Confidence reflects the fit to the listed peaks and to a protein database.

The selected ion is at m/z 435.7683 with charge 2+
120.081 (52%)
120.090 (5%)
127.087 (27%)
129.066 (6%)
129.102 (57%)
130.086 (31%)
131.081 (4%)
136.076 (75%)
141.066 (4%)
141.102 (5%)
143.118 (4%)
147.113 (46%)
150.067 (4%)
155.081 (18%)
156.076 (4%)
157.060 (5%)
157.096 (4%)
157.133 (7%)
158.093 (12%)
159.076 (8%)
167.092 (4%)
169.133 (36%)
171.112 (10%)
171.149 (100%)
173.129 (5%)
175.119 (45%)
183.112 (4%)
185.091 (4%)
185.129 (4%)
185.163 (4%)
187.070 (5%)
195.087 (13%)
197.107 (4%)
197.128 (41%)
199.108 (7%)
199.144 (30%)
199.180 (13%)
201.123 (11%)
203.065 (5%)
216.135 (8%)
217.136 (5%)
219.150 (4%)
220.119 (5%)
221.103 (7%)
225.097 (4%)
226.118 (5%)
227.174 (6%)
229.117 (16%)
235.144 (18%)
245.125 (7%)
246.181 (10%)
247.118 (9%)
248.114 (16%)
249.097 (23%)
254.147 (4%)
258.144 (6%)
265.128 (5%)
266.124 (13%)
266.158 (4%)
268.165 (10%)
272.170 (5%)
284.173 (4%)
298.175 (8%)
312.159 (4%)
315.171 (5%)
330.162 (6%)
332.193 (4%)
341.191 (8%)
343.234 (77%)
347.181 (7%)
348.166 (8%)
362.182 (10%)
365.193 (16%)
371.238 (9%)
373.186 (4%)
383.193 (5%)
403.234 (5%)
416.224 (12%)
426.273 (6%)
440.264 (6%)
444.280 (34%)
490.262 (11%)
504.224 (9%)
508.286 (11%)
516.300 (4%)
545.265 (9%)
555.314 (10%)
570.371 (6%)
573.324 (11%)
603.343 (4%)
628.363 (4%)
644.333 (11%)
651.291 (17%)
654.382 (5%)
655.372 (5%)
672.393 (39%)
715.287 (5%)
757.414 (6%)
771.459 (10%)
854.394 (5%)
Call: VVVETPVK - near certain, 99%
PTMs: none
Chemical formula: C40H71N9O12
Share of listed intensity explained: 36%
Bonds covered: 7 of 7
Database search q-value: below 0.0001
Source protein: Chaperone protein DnaJ (dnaJ, B4F2V6)
Species: Proteus mirabilis
Identified fragments: y1-H2O at 129.102, y1-NH3 at 130.086, y1 at 147.113, a2 at 171.149, b2 at 199.144, y2 at 246.181, int. TPV at 298.175, y3 at 343.234, y4-H2O at 426.273, y4 at 444.280, y5-H2O at 555.314, y5 at 573.324, y6-H2O at 654.382, y6-NH3 at 655.372, y6 at 672.393, y7 at 771.459

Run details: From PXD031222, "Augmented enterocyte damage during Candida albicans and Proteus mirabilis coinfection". Organisms in this study: Candida albicans and Proteus mirabilis HI4320. The proteins had been digested by trypsin. The spectra were recorded on Q Exactive HF.